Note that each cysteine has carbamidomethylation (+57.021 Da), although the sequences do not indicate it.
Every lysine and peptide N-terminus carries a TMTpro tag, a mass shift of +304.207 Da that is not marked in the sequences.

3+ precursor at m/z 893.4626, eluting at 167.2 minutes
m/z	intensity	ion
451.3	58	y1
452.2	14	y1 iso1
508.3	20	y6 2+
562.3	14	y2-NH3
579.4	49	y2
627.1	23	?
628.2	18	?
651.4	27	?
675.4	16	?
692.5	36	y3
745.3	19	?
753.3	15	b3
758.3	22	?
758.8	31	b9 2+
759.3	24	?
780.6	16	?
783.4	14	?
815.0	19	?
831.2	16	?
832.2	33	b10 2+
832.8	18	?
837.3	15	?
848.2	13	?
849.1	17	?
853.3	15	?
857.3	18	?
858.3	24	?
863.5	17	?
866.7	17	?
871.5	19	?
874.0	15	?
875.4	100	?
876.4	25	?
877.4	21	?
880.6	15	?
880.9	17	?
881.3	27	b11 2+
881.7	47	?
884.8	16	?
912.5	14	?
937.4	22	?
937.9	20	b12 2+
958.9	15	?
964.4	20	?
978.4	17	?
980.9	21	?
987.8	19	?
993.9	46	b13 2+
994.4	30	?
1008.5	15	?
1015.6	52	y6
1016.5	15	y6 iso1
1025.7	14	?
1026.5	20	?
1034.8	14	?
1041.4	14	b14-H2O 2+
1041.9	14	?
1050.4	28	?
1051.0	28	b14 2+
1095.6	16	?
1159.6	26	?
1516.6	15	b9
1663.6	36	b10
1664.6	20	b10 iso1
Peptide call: DM[+15.9949]WPDDSYWFPLLLQK (high, 90%)
Monoisotopic mass: 2677.3747 Da
Explained intensity: 36%
Organism: Homo sapiens
Residues the ladder does not order: D1-W3, P4-W9

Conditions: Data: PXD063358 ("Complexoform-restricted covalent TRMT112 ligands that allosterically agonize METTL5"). Organism: Homo sapiens. Ramos cells treated with competitors (50 µM, 3 h) then alkyne probes (10 µM, 1 h); lysate click-conjugated to biotin-azide, streptavidin-enriched, on-bead trypsin digest, TMT labelled, fractionated; C18 nanoLC, Orbitrap MS3-based TMT quantification. Experimental condition: strain: Ramos; material: cells; extract: streptavidin enrichment of probe-labelled proteins (protein-directed ABPP); method: TMT multiplex, MS3, Orbitrap; multiplexed conditions: DMSO or competitors FWG-1A, FWG-1B, FWG-2A, FWG-2B (50 µM, 3 h) followed by alkyne probes FWG-3A, FWG-3B, FWG-4A, FWG-4B (10 µM, 1 h); fraction: 09. The digestion used trypsin. The spectra were recorded with CID fragmentation. Fragment m/z values are accurate only to about 0.5.